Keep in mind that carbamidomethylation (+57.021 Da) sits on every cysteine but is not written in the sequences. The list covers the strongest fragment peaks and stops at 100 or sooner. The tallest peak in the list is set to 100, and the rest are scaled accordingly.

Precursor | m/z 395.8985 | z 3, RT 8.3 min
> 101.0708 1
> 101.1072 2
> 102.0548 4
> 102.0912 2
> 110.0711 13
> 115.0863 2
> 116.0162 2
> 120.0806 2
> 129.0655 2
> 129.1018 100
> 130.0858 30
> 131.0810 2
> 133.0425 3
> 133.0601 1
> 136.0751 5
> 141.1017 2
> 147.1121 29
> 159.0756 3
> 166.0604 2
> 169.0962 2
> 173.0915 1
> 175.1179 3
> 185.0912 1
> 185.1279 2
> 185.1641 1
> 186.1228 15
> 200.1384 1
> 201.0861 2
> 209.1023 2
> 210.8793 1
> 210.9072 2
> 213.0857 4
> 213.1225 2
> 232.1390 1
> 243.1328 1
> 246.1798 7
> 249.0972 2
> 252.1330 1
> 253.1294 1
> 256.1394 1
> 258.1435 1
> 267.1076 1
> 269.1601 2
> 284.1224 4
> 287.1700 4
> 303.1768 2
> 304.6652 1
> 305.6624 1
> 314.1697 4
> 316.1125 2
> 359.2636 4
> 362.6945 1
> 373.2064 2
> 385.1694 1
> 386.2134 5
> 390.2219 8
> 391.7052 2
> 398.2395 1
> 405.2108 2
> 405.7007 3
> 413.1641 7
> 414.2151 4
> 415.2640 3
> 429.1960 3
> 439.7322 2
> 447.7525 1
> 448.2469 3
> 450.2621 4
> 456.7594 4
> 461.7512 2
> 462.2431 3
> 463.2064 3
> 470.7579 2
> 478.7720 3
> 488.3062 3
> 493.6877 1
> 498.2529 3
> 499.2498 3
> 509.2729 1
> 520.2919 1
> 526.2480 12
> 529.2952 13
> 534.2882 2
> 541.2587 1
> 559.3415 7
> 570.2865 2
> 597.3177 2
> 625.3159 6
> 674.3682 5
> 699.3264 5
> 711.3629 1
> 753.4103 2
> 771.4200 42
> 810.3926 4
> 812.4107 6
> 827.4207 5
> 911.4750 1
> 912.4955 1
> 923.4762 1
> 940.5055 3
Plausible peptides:
1. KTGKPDAELVK (99%)
Calculated mass: 1184.6765 Da; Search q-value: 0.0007; From protein: Uncharacterized protein ZK1073.1-like (LOC116302426, A0A6P8IKT5); Position in protein: 189-199; Neutral mass: 1184.674 Da
Interpreted peaks: y1-H2O 129.10; y7 771.42; y1-NH3 130.09; y1 147.11; GK internal 186.12; y10++ 529.30; PDAEL internal 526.25; p-NH3+++ 390.22; y5 559.34; PDAE internal 413.16; y2 246.18; PDAELV internal 625.32; y7++ 386.21; b8 827.42; y6 674.37; PD internal 213.09; b8-NH3 810.39; AEL internal 314.17; b8++ 414.22; b3 287.17; PDA internal 284.12; imm(E) 102.05; y8++ 450.26; y3 359.26; b9 940.51; b8-NH3++ 405.70; TG internal 159.08; b4 415.26; y9++ 478.77; b9-NH3++ 462.24; DAEL internal 429.20; y4 488.31; b9++ 470.76; b2-NH3 213.12; AE internal 201.09; DAE internal 316.11; TG-CO internal 131.08; b3-H2O 269.16; y7-H2O 753.41; b8-H2O++ 405.21; a1 101.11; b9-H2O++ 461.75; b10++ 520.29; b9-NH3 923.48; AE-CO internal 173.09; PD-CO internal 185.09; b4-NH3 398.24; EL internal 243.13; b6-NH3++ 305.66

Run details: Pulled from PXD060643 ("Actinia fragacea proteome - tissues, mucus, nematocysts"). In terms of species, the sample is from Actinia fragacea. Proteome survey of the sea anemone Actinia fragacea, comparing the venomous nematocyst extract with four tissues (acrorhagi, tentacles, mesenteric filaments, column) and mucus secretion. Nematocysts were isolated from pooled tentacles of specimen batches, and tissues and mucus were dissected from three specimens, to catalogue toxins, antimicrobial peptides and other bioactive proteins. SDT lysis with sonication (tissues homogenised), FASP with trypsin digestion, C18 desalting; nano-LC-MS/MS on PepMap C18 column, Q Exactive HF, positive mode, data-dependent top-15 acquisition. Sample details: extract: SDT buffer protein extract, trypsin digest. The proteins underwent trypsin digestion. Fragment spectra were generated by HCD and measured on Q Exactive HF.